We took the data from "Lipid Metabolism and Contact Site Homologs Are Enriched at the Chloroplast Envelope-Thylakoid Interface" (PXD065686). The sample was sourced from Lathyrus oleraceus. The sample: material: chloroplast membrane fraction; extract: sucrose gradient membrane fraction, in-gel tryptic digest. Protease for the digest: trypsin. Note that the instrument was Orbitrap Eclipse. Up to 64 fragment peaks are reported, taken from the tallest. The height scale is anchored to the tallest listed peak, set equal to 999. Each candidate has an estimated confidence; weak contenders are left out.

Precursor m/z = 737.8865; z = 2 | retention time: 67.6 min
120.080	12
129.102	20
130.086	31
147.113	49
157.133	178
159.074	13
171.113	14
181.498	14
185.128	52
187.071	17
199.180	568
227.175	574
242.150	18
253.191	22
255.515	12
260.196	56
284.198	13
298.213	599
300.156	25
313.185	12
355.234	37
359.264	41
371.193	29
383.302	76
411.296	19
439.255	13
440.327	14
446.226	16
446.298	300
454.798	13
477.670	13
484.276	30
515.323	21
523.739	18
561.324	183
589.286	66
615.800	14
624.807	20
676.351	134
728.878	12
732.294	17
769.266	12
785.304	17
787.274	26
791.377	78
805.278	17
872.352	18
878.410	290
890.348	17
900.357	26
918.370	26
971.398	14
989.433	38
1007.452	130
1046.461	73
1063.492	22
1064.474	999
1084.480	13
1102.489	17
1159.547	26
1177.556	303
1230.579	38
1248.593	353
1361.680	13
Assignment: ILAIGESDDN[Deamidated]SVIK (confidence 99%)
Chemical formula: C63H107N15O25
Theoretical neutral mass: 1473.7563 Da
Precursor mass error: +1.5 ppm
Intensity explained: 92%
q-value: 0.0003
Source protein: magnesium-protoporphyrin IX monomethyl ester (oxidative) cyclase (KIW84_032779, A0A9D4XUV2)
Species: Pisum sativum
Residues whose order the peaks leave open: none
Peak identities: 129.102 (y1-18); 130.086 (y1-17); 147.113 (y1); 157.133 (int(LA-28)); 171.113 (int(IG)); 185.128 (int(LA)); 187.071 (int(GE)); 199.180 (a2); 227.175 (b2); 242.150 (int(AIG)); 260.196 (y2); 298.213 (b3); 300.156 (int(IGE)); 355.234 (int(LAIG)); 359.264 (y3); 371.193 (int(AIGE)); 383.302 (a4); 411.296 (b4); 446.298 (y4); 523.739 (y10-18^2); 561.324 (y5); 589.286 (y11^2); 615.800 (y12-18^2); 624.807 (y12^2); 676.351 (y6); 728.878 (prec-18^2); 791.377 (y7); 878.410 (y8); 989.433 (y9-18); 1007.452 (y9); 1046.461 (y10-18); 1064.474 (y10); 1159.547 (y11-18); 1177.556 (y11); 1230.579 (y12-18); 1248.593 (y12); 1361.680 (y13)